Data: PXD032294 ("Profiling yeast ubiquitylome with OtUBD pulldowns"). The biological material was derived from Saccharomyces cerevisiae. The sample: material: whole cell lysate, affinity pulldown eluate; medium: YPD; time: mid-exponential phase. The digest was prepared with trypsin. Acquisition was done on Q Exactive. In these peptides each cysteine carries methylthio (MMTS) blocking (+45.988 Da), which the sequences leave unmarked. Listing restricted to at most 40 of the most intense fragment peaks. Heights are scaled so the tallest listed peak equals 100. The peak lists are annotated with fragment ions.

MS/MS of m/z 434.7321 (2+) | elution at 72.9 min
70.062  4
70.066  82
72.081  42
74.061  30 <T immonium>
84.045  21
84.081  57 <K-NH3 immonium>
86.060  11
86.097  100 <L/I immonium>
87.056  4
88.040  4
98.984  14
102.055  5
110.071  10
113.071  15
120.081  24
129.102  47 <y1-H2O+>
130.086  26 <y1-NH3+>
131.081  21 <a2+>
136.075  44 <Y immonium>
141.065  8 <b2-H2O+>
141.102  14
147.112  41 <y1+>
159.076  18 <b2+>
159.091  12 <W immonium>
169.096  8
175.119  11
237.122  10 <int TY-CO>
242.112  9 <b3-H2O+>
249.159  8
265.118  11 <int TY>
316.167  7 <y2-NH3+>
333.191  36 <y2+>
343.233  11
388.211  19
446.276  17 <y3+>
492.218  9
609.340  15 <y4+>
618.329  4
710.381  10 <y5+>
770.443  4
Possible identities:
* GTTYIWK (99%)
Elemental formula: C42H61N9O11 | Mass error: +0.7 ppm | Share of listed intensity explained: 62% | Protein: Antiviral protein SKI8 (SKI8, Q02793) | Protein positions: 148-154 | Protein's organism: Saccharomyces cerevisiae | Stretches of unproven order: G1-T2